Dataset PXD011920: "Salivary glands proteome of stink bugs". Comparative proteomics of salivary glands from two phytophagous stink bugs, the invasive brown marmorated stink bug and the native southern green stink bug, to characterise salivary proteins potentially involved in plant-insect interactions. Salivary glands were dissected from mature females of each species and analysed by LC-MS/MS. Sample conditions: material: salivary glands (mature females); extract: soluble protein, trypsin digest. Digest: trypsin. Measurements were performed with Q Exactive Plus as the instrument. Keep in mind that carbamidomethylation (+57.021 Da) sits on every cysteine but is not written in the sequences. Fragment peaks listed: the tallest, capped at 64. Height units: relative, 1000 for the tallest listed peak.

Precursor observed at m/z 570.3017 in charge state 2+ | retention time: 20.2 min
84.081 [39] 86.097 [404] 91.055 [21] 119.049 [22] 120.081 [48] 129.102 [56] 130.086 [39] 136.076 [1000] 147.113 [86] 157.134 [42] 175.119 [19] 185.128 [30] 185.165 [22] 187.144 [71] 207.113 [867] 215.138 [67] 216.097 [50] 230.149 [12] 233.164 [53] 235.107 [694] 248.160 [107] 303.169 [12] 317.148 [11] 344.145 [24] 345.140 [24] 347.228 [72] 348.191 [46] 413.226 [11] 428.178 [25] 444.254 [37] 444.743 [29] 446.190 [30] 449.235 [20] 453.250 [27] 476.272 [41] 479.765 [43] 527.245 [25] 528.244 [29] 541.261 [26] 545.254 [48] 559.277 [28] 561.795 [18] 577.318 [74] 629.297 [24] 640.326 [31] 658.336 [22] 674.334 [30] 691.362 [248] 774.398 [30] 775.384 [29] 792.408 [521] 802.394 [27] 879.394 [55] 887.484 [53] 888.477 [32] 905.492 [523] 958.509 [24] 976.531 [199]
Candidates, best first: {"YALTNTEVTK": "99%"}
Formula: C50H82N12O18 | Calculated monoisotopic mass: 1138.5870 Da | Error: +1.6 ppm | Backbone bonds with an ion: 9 of 9 | Order taken from the database: none
Assignments:
imm K-NH3	84.081
imm L/I	86.097
y1-H2O	129.102
y1-NH3	130.086
imm Y	136.076
y1	147.113
int AL-CO	157.134
int AL	185.128
int LT-CO	187.144
a2	207.113
int LT	215.138
int TN	216.097
y2-H2O	230.149
b2	235.107
y2	248.160
int TNT	317.148
int NTE	345.140
y3	347.228
b3	348.191
int TNTE	446.190
b4	449.235
y8^2+	453.250
y4	476.272
y9-H2O^2+	479.765
y5	577.318
y6-NH3	674.334
y6	691.362
y7-H2O	774.398
y7-NH3	775.384
y7	792.408
y8-H2O	887.484
y8	905.492
y9	976.531